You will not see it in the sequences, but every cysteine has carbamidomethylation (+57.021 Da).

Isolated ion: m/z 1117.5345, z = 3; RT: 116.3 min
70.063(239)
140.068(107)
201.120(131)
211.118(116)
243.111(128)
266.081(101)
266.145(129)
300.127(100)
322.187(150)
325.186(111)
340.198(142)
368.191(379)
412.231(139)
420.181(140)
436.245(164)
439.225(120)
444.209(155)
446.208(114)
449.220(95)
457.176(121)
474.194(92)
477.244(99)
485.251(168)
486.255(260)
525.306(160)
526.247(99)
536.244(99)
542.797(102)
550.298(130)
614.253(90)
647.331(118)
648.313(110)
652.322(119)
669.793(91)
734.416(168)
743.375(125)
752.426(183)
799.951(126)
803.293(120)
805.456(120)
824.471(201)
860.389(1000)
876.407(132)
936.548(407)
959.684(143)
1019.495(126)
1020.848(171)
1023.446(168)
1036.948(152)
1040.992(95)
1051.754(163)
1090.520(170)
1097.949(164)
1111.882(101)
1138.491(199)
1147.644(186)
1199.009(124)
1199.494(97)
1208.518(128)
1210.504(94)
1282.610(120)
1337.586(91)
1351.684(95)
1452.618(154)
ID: GGPGVASILAIGTANPDNFFNQADYPDYYFR
Match probability: 0.90
Alternatives: -
Chemical formula: C154H216N38O47
Error: +4.1 ppm
Matched intensity: 43%
Neutral mass: 3349.582 Da
Ion assignments: y2 322.187, y3 485.251, y4 648.313, y6 860.389, y7 1023.446, y8 1138.491, y10 1337.586, b5 368.191, b6 439.225, b9 752.426, b11 936.548, y20-H2O(2+) 1199.009, y20-NH3(2+) 1199.494, b9-H2O 734.416, b10-H2O 805.456, b14-H2O 1147.644, a5 340.198, int PGVA 325.186, int PDNF 474.194, Imm-P 70.063

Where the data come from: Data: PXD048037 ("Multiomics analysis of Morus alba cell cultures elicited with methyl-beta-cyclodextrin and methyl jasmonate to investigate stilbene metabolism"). Sample from Morus alba. Recorded for this sample: material: suspension culture cells; extract: total protein, phenol extraction, tryptic digest. Peptides were produced with trypsin as the protease. Tandem mass spectra were obtained on 6550 iFunnel Q-TOF LC/MS by means of CID fragmentation.